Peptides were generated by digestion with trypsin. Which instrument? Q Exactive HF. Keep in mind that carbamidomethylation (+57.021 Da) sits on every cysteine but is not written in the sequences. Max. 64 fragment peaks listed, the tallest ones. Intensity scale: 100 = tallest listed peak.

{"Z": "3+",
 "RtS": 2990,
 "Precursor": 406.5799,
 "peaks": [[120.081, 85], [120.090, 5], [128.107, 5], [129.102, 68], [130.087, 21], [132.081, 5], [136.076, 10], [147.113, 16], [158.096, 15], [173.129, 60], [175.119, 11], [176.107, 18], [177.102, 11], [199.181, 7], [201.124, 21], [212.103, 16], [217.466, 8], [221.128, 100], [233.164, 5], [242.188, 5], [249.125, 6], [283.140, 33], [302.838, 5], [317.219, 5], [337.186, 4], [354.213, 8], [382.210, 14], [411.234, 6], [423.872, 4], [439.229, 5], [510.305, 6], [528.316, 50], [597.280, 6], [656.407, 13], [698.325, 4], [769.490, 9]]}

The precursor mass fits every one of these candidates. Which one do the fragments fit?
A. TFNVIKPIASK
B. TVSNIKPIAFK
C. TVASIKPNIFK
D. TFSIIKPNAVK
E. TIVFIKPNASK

D: TFSIIKPNAVK.

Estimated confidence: 99%
Peak labels:
mz,ion
120.081,F immonium
129.102,y1-H2O
130.087,y1-NH3
147.113,y1
173.129,int SI-CO
201.124,int SI
212.103,int PN
221.128,a2
242.188,int IK
249.125,b2
283.140,int PNA
317.219,y3
382.210,int PNAV
411.234,int KPNA
528.316,y5
656.407,y6
769.490,y7